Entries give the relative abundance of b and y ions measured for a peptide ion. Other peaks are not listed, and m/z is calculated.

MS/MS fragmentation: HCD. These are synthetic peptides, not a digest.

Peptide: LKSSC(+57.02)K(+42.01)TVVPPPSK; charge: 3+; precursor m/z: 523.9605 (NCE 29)
#1 147.113 [5%] (y1+)
#2 242.186 [8%] (b2+)
#3 263.155 [22%] (y5++)
#4 312.689 [1%] (y6++)
#5 331.198 [8%] (y3+)
#6 373.697 [5%] (b6++)
#7 424.221 [12%] (b7++)
#8 428.250 [34%] (y4+)
#9 473.755 [4%] (b8++)
#10 525.303 [100%] (y5+)
#11 624.372 [27%] (y6+)
#12 723.440 [5%] (y7+)
#13 746.387 [15%] (b6+)
#14 824.488 [3%] (y8+)
#15 847.434 [25%] (b7+)
#16 946.503 [23%] (b8+)
#17 1045.571 [4%] (b9+)

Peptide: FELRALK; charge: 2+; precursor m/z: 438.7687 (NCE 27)
#1 147.113 [40%] (y1+)
#2 260.197 [4%] (y2+)
#3 277.118 [36%] (b2+)
#4 300.713 [17%] (y5++)
#5 309.174 [3%] (b5++)
#6 331.234 [3%] (y3+)
#7 365.235 [10%] (y6++)
#8 365.716 [2%] (b6++)
#9 487.335 [11%] (y4+)
#10 546.303 [6%] (b4+)
#11 600.419 [100%] (y5+)
#12 617.341 [19%] (b5+)
#13 729.462 [52%] (y6+)
#14 730.425 [76%] (b6+)

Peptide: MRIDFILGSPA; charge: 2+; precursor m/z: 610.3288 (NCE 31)
#1 187.108 [100%] (y2+)
#2 274.140 [6%] (y3+)
#3 331.161 [1%] (y4+)
#4 444.245 [1%] (y5+)
#5 445.252 [1%] (b7++)
#6 516.260 [4%] (b4+)
#7 663.328 [5%] (b5+)
#8 776.412 [16%] (b6+)
#9 889.496 [14%] (b7+)
#10 946.518 [10%] (b8+)
#11 1033.550 [40%] (b9+)

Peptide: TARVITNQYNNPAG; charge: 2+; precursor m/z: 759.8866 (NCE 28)
#1 147.076 [1%] (y2+)
#2 173.092 [1%] (b2+)
#3 244.129 [100%] (y3+)
#4 329.193 [6%] (b3+)
#5 358.172 [13%] (y4+)
#6 428.262 [4%] (b4+)
#7 442.751 [5%] (b8++)
#8 472.215 [2%] (y5+)
#9 524.283 [4%] (b9++)
#10 541.346 [20%] (b5+)
#11 581.304 [6%] (b10++)
#12 635.278 [3%] (y6+)
#13 638.326 [28%] (b11++)
#14 642.393 [8%] (b6+)
#15 686.852 [7%] (b12++)
#16 722.371 [3%] (b13++)
#17 756.436 [10%] (b7+)
#18 763.337 [2%] (y7+)
#19 884.495 [19%] (b8+)
#20 978.428 [1%] (y9+)
#21 1047.558 [18%] (b9+)
#22 1161.601 [23%] (b10+)
#23 1275.644 [70%] (b11+)

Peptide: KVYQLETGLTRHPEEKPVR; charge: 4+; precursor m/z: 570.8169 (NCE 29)
#1 175.119 [20%] (y1+)
#2 228.171 [9%] (b2+)
#3 260.150 [3%] (b4++)
#4 274.187 [5%] (y2+)
#5 314.692 [7%] (y5++)
#6 371.240 [29%] (y3+)
#7 427.740 [100%] (y7++)
#8 473.600 [12%] (y12+++)
#9 499.335 [9%] (y4+)
#10 507.283 [41%] (y13+++)
#11 519.293 [19%] (b4+)
#12 550.297 [7%] (y14+++)
#13 551.630 [7%] (b14+++)
#14 567.314 [16%] (b10++)
#15 587.992 [13%] (y15+++)
#16 624.844 [17%] (y10++)
#17 628.378 [21%] (y5+)
#18 630.678 [15%] (y16+++)
#19 637.343 [7%] (b16+++)
#20 645.364 [9%] (b11++)
#21 681.386 [12%] (y11++)
#22 685.032 [84%] (y17+++)
#23 709.897 [50%] (y12++)
#24 713.894 [29%] (b12++)
#25 718.055 [45%] (y18+++)
#26 757.420 [7%] (y6+)
#27 760.421 [84%] (y13++)
#28 761.419 [26%] (b6+)
#29 824.942 [31%] (y14++)
#30 826.941 [9%] (b14++)
#31 854.473 [6%] (y7+)
#32 881.484 [28%] (y15++)
#33 891.463 [7%] (b15++)
#34 919.488 [5%] (b8+)
#35 945.513 [8%] (y16++)
#36 991.532 [5%] (y8+)

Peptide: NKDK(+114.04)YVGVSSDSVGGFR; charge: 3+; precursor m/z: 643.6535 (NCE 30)
#1 175.119 [6%] (y1+)
#2 243.145 [5%] (b2+)
#3 322.187 [1%] (y2+)
#4 358.172 [5%] (b3+)
#5 379.209 [8%] (y3+)
#6 382.190 [2%] (b5++)
#7 431.725 [2%] (b6++)
#8 436.230 [51%] (y4+)
#9 456.215 [2%] (y9++)
#10 460.235 [7%] (b7++)
#11 509.769 [3%] (b8++)
#12 535.299 [20%] (y5+)
#13 553.285 [3%] (b9++)
#14 600.310 [7%] (b4+)
#15 622.331 [46%] (y6+)
#16 654.315 [2%] (b11++)
#17 697.831 [2%] (b12++)
#18 737.358 [37%] (y7+)
#19 763.373 [15%] (b5+)
#20 824.390 [52%] (y8+)
#21 862.442 [20%] (b6+)
#22 907.955 [3%] (y16++)
#23 911.422 [100%] (y9+)
#24 919.463 [27%] (b7+)
#25 1010.490 [8%] (y10+)
#26 1018.532 [12%] (b8+)
#27 1067.512 [38%] (y11+)
#28 1105.564 [2%] (b9+)
#29 1166.580 [3%] (y12+)
#30 1192.596 [2%] (b10+)

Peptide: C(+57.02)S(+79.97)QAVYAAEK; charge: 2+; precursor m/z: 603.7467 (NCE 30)
#1 147.113 [17%] (y1+)
#2 276.155 [16%] (y2+)
#3 328.036 [9%] (b2+)
#4 347.193 [25%] (y3+)
#5 418.230 [34%] (y4+)
#6 456.095 [5%] (b3+)
#7 527.132 [13%] (b4+)
#8 581.293 [100%] (y5+)
#9 626.200 [4%] (b5+)
#10 680.361 [65%] (y6+)
#11 751.398 [76%] (y7+)
#12 879.457 [19%] (y8+)

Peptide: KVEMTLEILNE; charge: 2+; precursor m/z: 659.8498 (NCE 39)
#1 148.060 [91%] (y1+)
#2 228.171 [10%] (b2+)
#3 262.103 [87%] (y2+)
#4 357.213 [23%] (b3+)
#5 375.187 [8%] (y3+)
#6 488.254 [12%] (b4+)
#7 589.301 [29%] (b5+)
#8 617.314 [3%] (y5+)
#9 702.385 [38%] (b6+)
#10 730.398 [3%] (y6+)
#11 831.446 [100%] (y7+)
#12 944.512 [39%] (b8+)
#13 1057.596 [5%] (b9+)

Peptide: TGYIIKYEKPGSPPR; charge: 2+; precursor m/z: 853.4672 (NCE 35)
#1 159.076 [3%] (b2+)
#2 175.119 [4%] (y1+)
#3 272.172 [2%] (y2+)
#4 322.140 [100%] (b3+)
#5 369.224 [14%] (y3+)
#6 435.224 [34%] (b4+)
#7 456.257 [2%] (y4+)
#8 513.278 [3%] (y5+)
#9 515.769 [2%] (y9++)
#10 548.308 [6%] (b5+)
#11 579.817 [11%] (y10++)
#12 610.331 [52%] (y6+)
#13 636.359 [8%] (y11++)
#14 676.403 [1%] (b6+)
#15 692.901 [5%] (y12++)
#16 738.426 [29%] (y7+)
#17 774.433 [2%] (y13++)
#18 802.943 [2%] (y14++)
#19 839.466 [6%] (b7+)
#20 867.468 [26%] (y8+)
#21 968.509 [3%] (b8+)
#22 1030.532 [60%] (y9+)
#23 1158.627 [46%] (y10+)
#24 1271.711 [27%] (y11+)
#25 1384.795 [4%] (y12+)